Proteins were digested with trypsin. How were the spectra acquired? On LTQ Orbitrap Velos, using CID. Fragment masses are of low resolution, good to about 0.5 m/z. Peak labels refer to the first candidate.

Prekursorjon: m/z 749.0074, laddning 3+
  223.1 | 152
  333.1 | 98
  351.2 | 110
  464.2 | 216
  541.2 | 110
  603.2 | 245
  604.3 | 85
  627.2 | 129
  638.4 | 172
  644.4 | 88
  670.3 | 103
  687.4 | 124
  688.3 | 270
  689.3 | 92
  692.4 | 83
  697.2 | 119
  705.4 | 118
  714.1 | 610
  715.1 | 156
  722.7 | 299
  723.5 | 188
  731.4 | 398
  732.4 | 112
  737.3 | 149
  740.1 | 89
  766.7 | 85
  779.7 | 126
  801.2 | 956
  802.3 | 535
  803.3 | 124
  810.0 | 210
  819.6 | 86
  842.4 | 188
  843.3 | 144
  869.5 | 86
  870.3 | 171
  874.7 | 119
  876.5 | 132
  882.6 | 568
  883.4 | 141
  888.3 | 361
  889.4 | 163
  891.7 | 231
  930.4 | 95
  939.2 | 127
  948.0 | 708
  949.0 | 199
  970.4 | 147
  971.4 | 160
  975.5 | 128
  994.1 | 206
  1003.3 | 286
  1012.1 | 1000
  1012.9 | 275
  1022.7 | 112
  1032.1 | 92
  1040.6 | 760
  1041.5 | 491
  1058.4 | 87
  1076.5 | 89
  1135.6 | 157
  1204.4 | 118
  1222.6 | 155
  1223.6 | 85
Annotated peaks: b17++ (1012.1), b6 (801.2), b18++ (1040.6), b16++ (948.0), y6 (714.1), b15-H2O++ (882.6), b6 13C (802.3), b7 (888.3), b5 (688.3), b15++ (891.7), y4 (464.2), b14++ (810.0), y7 (842.4), b11++ (638.4), b7-H2O (870.3), b7 13C (889.4), y6 13C (715.1), y2 (223.1), y8 (970.4), y5 (627.2), b8 (975.5), b10 (1204.4), y3 (351.2), b4 (541.2), b5-H2O (670.3), y3-H2O (333.1), b5 13C (689.3), b9 (1076.5), b9-H2O (1058.4), b13++ (766.7)
Proposed peptide: YDDFFLSSTQAQQSYLQGF (0.99)
Modifications: none
Monoisotopic mass: 2244.0011 Da
Explained intensity: 61%
Cleavages seen: 15 of 18
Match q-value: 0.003
Observed mass: 2244.000 Da
Order not fixed by the main ion series: Y1-F4